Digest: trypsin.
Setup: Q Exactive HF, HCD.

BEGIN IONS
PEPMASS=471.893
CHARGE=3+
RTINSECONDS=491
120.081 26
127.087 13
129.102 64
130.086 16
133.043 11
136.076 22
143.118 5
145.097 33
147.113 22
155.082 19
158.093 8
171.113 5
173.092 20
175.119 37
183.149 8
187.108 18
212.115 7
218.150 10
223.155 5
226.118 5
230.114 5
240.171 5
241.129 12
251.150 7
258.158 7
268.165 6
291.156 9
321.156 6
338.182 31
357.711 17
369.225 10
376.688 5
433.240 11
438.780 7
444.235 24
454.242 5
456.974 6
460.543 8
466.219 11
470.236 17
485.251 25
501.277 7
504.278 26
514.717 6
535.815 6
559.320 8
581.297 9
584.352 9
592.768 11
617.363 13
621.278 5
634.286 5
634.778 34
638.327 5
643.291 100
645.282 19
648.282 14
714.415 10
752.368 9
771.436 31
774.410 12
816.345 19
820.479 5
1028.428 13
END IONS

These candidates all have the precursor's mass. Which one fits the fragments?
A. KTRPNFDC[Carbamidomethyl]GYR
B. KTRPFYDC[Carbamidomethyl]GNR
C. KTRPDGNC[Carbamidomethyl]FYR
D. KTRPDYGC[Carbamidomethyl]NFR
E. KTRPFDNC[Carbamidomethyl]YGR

The answer is C. Totals of matched b and y ions: 6 for A, 5 for B, 9 for C, 6 for D and 5 for E.

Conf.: fairly high, 90%
Marked peaks:
120.081	immonium F
133.043	immonium C(cam)
136.076	immonium Y
158.093	y1-17
175.119	y1
258.158	internal TR
291.156	b5-17(2+)
321.156	y2-17
338.182	y2
369.225	b3-17
376.688	b7-17(2+)
466.219	precursor-17(3+)
470.236	internal TRPD
485.251	y3
514.717	y8(2+)
592.768	y9(2+)
634.286	y10-18(2+)
634.778	y10-17(2+)
638.327	b6-17
643.291	y10(2+)
645.282	y4
752.368	b7-17
816.345	y6
1028.428	y8